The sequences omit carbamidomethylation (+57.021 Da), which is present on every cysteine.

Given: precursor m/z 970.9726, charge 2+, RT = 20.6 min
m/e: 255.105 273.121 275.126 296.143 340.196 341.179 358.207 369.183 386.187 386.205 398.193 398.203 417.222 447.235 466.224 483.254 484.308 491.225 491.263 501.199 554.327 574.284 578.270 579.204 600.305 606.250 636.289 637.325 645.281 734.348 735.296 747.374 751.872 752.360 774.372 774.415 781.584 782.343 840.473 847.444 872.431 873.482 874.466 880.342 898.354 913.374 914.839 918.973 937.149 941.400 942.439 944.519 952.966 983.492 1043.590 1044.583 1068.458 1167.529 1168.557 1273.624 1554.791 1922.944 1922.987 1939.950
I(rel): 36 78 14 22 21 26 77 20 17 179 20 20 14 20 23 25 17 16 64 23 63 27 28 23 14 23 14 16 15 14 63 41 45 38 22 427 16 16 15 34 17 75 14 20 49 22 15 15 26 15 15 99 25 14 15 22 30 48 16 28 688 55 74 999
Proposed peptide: GVGSW(+31.99)SEYVAVPSVNVMK (prob. 35%)
Measured neutral mass: 1939.931 Da
Assignments:
internal PSVN 398.203
y4 491.263
b6 606.250
b7 735.296
y7 774.415
y8 873.482
b8-H2O 880.342
b8 898.354
y9 944.519
y10 1043.590
b10 1068.458
b11 1167.529

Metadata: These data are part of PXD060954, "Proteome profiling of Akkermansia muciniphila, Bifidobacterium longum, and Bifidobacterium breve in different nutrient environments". The biological material was derived from Akkermansia muciniphila ATCC BAA-835. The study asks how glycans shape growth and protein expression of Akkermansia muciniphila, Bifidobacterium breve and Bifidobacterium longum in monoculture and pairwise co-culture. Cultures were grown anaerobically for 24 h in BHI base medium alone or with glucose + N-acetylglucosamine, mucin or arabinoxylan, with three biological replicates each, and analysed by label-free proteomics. Sample details: strain: ATCC BAA-835; treatment: monoculture; medium: BHI base medium; material: cell pellet; time: 24 h. Proteins were cut into peptides with trypsin. Acquisition instrument: timsTOF Pro.